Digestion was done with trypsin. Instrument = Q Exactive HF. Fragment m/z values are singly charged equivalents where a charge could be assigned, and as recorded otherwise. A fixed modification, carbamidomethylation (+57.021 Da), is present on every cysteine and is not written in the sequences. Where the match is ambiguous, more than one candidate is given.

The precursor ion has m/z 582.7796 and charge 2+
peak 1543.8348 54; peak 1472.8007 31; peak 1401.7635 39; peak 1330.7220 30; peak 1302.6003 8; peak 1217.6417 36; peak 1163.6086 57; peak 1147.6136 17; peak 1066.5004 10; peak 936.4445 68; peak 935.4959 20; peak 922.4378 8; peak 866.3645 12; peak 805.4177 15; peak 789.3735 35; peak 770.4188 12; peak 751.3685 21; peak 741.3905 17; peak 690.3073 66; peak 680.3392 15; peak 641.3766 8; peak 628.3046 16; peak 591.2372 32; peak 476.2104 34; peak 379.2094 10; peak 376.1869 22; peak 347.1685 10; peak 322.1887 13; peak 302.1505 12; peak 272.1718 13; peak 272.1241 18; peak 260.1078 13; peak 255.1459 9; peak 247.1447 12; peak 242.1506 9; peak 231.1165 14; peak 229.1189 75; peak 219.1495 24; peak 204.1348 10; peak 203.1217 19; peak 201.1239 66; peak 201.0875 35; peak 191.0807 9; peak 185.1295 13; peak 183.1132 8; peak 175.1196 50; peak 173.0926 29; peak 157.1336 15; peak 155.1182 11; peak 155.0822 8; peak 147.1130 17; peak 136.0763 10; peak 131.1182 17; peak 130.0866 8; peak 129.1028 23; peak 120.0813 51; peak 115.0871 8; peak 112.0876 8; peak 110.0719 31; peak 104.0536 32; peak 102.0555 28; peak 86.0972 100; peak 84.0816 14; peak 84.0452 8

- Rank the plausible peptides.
  VEFVVDEGDR (confident)

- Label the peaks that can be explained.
  y1 175.1196; y3 347.1685; y4 476.2104; y5 591.2372; y6 690.3073; y7 789.3735; y8 936.4445; b2 229.1189; b3 376.1869; a2 201.1239; imm E-H2O 84.0452; imm E 102.0555; imm R-NH3 112.0876; imm F 120.0813

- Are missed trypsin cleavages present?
  Zero missed sites.

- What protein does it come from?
  Cold shock protein CspV (cspV, A0ABY3YS64), residues 109 to 118.